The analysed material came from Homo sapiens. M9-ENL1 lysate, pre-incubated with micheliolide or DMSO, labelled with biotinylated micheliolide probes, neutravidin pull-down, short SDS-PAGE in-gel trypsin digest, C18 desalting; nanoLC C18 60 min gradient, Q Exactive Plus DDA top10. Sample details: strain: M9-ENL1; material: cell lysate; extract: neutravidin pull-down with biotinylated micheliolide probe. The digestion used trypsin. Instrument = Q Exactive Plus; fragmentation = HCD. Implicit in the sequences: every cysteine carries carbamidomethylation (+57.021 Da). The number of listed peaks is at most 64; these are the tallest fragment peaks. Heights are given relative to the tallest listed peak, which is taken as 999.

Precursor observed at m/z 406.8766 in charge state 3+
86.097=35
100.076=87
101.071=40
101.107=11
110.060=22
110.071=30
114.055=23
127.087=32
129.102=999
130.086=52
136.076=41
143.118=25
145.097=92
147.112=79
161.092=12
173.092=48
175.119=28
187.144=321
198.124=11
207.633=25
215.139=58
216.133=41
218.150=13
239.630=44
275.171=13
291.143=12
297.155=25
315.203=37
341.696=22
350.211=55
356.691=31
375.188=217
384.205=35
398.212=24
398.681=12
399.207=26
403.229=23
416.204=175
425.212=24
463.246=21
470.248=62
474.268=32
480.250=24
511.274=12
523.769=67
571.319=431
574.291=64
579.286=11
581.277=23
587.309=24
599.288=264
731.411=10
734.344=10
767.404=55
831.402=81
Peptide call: ATSKPM(+15.99)GGSAPAK
How sure: 0.99
Other possibilities: none in contention
PTMs: oxidation on M6
Mass error: +0.4 ppm
Matched intensity: 46%
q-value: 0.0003
Precursor neutral mass: 1217.608 Da
Annotation:
Imm-K	101.11
y1-H2O	129.10
y1-NH3	130.09
a2	145.10
y1	147.11
b2	173.09
y2	218.15
y3	315.20
y9-CH4SO^2+	384.21
y9^2+	416.20
y10^2+	480.25
y11^2+	523.77
y12^2+	574.29
y7	587.31
y8	734.34
y9-CH4SO	767.40
y9	831.40